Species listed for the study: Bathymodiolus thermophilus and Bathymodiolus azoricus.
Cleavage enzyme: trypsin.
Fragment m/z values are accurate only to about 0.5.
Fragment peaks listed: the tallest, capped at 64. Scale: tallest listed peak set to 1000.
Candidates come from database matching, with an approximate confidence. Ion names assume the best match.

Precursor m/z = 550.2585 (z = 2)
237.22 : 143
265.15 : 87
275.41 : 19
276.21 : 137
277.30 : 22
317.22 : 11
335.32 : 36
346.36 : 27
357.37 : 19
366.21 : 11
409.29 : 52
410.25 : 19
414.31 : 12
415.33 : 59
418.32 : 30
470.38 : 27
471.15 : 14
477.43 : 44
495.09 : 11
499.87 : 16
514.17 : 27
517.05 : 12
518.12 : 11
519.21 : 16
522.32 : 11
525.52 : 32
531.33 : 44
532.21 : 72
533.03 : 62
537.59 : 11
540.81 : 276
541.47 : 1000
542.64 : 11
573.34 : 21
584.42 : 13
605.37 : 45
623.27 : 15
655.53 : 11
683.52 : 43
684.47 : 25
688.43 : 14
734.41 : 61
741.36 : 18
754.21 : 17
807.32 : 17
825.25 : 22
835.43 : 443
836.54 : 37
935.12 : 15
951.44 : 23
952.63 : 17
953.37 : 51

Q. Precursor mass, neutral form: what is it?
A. It comes to 1098.502 Da, via (m/z − 1.00728) × 2.

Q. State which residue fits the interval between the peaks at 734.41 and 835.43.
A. Measured gap 101.02 versus residue mass 101.05: a match to threonine (T).

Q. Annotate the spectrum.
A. 346.36 (y3); 734.41 (y6); 835.43 (y7); 418.32 (y7++); 265.15 (b2); 825.25 (b7); 953.37 (b8); 409.29 (y7-H2O++); 237.22 (a2); 541.47 (precursor-H2O++); 836.54 (y7 isotope)

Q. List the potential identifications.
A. TYTEQMAQK
Probability correct: 99%

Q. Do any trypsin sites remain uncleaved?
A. Count: 0.

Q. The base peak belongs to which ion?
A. m/z 541.47 is precursor-H2O++: the whole peptide after loss of water.

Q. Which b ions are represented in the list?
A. b2, b7 and b8.

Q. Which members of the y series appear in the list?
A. y3, y6 and y7.